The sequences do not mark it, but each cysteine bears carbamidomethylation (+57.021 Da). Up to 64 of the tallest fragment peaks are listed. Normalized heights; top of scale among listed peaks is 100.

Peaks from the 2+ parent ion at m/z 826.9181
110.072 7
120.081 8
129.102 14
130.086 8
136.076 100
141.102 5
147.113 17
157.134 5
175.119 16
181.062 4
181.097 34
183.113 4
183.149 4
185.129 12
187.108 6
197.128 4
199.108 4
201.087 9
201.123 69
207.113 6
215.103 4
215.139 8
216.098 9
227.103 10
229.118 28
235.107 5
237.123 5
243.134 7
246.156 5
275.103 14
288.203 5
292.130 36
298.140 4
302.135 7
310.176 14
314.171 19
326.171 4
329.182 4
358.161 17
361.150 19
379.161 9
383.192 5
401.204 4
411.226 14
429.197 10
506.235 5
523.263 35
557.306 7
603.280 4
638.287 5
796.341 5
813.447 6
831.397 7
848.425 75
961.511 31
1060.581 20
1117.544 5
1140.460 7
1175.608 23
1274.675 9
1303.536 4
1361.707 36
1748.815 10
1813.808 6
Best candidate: YQSVDVLPIDNYAR
ID confidence: very strong, 99%
Modifications: none
Elemental formula: C74H113N19O24
Calculated mass: 1651.8206 Da
Precursor mass error: +0.6 ppm
Share of listed intensity explained: 68%
Stretches of unproven order: Y1-Q2, P8-I9, N11-Y12
Fragment ions: 136.076 immonium Y; 175.119 y1; 187.108 internal SV; 201.123 internal ID-CO; 207.113 internal YA-CO; 215.103 internal VD; 216.098 internal QS; 229.118 internal ID; 235.107 internal YA; 246.156 y2; 275.103 b2-NH3; 292.130 b2; 302.135 internal SVD; 314.171 internal VDV; 326.171 internal PID; 361.150 b3-H2O; 379.161 b3; 401.204 internal SVDV; 506.235 y4-NH3; 523.263 y4; 603.280 internal PIDNY; 638.287 y5; 831.397 y7-NH3; 848.425 y7; 961.511 y8; 1060.581 y9; 1175.608 y10; 1274.675 y11; 1361.707 y12

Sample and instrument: Organisms in this study: Spodoptera frugiperda and Trichoplusia ni. Proteolysis: trypsin. Note that fragments of known charge are reported as if singly charged.